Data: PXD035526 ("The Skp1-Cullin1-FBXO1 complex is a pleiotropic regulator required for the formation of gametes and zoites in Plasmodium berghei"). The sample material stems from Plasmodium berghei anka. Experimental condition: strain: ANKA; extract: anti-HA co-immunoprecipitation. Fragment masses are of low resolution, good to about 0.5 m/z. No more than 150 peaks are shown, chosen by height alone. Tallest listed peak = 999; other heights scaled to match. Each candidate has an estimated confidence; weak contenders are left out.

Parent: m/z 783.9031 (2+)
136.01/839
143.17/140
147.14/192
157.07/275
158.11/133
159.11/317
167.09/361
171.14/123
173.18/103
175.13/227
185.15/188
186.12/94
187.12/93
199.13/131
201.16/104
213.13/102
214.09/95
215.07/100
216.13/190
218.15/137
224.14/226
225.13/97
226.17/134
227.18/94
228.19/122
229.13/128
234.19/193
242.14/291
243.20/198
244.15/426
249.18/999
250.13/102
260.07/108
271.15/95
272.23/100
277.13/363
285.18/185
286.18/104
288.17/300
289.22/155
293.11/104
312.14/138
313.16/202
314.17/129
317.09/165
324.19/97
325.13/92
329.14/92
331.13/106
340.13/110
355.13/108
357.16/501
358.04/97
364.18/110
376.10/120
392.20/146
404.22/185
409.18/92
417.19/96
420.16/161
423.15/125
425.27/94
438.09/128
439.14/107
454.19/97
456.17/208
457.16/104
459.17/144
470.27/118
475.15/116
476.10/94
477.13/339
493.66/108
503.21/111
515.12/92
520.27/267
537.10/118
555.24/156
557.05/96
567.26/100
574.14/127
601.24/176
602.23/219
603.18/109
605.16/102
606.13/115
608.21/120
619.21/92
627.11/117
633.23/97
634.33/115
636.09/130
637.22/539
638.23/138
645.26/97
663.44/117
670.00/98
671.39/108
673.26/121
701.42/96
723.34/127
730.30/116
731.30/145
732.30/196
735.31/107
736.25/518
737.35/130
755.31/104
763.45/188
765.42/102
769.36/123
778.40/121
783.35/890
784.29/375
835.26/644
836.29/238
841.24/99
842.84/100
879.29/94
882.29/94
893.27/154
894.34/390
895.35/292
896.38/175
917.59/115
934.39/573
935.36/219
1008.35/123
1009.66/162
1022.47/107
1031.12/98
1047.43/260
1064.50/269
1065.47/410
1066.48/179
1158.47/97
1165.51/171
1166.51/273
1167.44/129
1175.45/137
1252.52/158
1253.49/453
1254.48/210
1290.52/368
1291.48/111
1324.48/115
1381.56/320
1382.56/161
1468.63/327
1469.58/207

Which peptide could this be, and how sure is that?
* YIDQLVVVC(cam)GWSK - very high

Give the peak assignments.
147.14 (y1), 159.11 (immonium W), 234.19 (y2), 249.18 (a2), 277.13 (b2), 364.18 (a3), 392.20 (b3), 420.16 (y3), 477.13 (y4), 503.21 (b4-NH3), 520.27 (b4), 619.21 (y5-H2O), 633.23 (b5), 637.22 (y5), 638.23 (y5 13C), 732.30 (b6), 736.25 (y6), 737.35 (y6 13C), 835.26 (y7), 836.29 (y7 13C), 934.39 (y8), 935.36 (y8 13C), 1047.43 (y9), 1158.47 (y10-NH3), 1175.45 (y10), 1290.52 (y11), 1291.48 (y11 13C)